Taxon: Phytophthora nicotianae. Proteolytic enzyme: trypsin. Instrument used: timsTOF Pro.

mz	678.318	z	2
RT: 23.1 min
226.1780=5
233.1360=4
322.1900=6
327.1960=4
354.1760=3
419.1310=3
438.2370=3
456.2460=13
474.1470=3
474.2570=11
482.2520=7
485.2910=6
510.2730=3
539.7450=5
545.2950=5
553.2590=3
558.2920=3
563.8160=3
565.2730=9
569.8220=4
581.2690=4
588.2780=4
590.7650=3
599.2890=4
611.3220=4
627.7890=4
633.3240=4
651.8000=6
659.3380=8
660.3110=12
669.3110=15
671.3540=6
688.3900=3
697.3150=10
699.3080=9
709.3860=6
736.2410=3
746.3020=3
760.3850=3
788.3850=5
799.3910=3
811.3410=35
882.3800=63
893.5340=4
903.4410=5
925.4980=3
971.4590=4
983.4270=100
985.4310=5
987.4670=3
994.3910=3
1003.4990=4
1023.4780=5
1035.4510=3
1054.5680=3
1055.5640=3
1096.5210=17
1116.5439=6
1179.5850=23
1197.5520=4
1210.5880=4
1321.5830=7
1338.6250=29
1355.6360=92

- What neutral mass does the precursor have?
  Applying (m/z − 1.00728) × 2 yields 1354.621 Da.

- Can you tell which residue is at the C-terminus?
  Arginine (R)

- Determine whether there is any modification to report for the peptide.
  Negative.

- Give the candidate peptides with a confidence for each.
  TGTLTANEMDFR [0.99]

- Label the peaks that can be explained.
  y2 at 322.1900, b5-H2O at 456.2460, b5 at 474.2570, y9-H2O++ at 539.7450, b6 at 545.2950, y10-NH3++ at 590.7650, y10++ at 599.2890, y11++ at 627.7890, b7 at 659.3380, precursor-H2O++ at 669.3110, a8 at 760.3850, b8 at 788.3850, y6 at 811.3410, y7 at 882.3800, y8 at 983.4270, y9 at 1096.5210, y10 at 1197.5520, precursor at 1355.6360

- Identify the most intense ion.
  Ion y8 is the peak at m/z 983.4270: the last 8 residues (TANEMDFR), charge 1+.

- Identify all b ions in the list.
  b5, b6, b7 and b8.